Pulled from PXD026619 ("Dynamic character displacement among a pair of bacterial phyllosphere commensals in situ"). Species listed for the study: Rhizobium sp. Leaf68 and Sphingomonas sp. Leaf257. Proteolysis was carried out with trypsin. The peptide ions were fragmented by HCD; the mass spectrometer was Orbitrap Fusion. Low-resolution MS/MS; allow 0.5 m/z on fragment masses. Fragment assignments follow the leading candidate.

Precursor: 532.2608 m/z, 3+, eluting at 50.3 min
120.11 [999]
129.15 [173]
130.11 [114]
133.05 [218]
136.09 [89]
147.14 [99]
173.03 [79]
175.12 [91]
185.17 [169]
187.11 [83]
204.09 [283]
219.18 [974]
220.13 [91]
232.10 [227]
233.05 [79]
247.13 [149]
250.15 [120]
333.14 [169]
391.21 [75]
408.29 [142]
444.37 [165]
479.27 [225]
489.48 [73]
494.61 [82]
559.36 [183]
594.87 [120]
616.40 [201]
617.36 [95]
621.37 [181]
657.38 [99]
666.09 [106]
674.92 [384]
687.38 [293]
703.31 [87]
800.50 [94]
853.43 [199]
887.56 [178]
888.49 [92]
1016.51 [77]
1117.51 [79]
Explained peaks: 147.14 y1; 408.29 y3; 479.27 y4; 616.40 y5; 687.38 y6; 800.50 y7; 887.56 y8; 444.37 y8²⁺; 1016.51 y9; 1117.51 y10; 674.92 y12²⁺; 247.13 b2; 129.15 y1-H2O; 666.09 y12-H2O²⁺; 219.18 a2; 120.11 Imm-F; 617.36 y5 isotope; 888.49 y8 isotope
Candidate: FVC[Carbamidomethyl]ATESIAHANFK
Confidence: secure
PTMs: carbamidomethylation on C3 | Precursor error: -0.2 ppm | Bond coverage: 10 of 13 | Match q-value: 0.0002 | Neutral mass: 1593.761 Da